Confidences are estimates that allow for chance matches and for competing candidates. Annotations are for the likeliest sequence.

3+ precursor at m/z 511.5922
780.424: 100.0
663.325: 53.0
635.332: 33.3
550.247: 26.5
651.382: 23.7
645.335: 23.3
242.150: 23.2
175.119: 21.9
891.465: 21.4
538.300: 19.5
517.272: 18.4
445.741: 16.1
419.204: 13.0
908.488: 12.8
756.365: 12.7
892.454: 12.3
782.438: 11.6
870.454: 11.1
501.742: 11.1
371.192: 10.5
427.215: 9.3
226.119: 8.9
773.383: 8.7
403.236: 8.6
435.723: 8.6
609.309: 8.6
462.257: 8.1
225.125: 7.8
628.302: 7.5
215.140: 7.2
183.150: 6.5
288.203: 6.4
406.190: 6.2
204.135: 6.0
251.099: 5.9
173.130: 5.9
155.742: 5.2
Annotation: 175.119 (y1); 403.236 (y3); 517.272 (y4); 645.335 (y5); 773.383 (y6); 870.454 (y7); 435.723 (y7^2); 419.204 (b3); 550.247 (b4); 663.325 (b5); 628.302 (y5-NH3); 756.365 (y6-NH3); 427.215 (y7-NH3^2); 635.332 (a5)
Hits:
1) FRDMLPQQNIDR: very strong, 99%
Theoretical neutral mass: 1531.7565 Da
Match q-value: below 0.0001
Protein: Stimulator of interferon genes protein (Sting1, Q3TBT3)
Position in protein: 220-231
Precursor neutral mass: 1531.755 Da
Further peaks fit a co-eluting peptide: LQELYISR (2+, m/z 511.29): 242.150 (b2); 371.192 (b3); 538.300 (y4); 651.382 (y5); 780.424 (y6); 908.488 (y7)

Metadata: The origin of the sample is Mus musculus. Digestion was done with trypsin. Recorded with HCD fragmentation (instrument: Orbitrap Exploris 480).